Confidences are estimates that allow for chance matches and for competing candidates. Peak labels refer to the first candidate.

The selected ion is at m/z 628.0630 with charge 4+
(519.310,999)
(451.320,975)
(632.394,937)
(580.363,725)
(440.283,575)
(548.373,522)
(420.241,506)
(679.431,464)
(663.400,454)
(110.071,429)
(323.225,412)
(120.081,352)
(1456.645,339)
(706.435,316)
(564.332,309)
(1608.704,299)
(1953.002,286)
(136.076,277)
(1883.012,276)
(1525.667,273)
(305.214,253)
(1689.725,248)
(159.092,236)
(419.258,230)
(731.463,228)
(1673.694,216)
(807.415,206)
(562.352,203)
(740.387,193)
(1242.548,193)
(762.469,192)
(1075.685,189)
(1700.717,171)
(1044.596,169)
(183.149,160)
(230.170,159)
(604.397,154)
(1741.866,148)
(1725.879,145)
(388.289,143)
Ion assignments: y1 = 451.320; y2 = 580.363; y3 = 679.431; b1 = 420.241; b2 = 519.310; b3 = 632.394; b4 = 731.463; b8 = 1242.548; b10 = 1456.645; y2-H2O = 562.352; a3 = 604.397; intact tag = 305.214
Leading candidate: [TMTpro]-DVIVQDDDVDC[Carbamidomethyl]TLVEK[TMTpro] with a calcium ion in place of two protons (+37.947 Da); the site is not settled 90%

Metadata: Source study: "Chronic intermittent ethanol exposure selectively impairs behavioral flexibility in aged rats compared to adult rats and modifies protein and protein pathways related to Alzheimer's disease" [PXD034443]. The biological material was derived from Rattus norvegicus. The sample: material: hippocampus; time: aged (70 weeks old at start); tmt mix: ethanol gavage and water gavage rats; fraction: 10. enzyme=trypsin. Run on Q Exactive HF.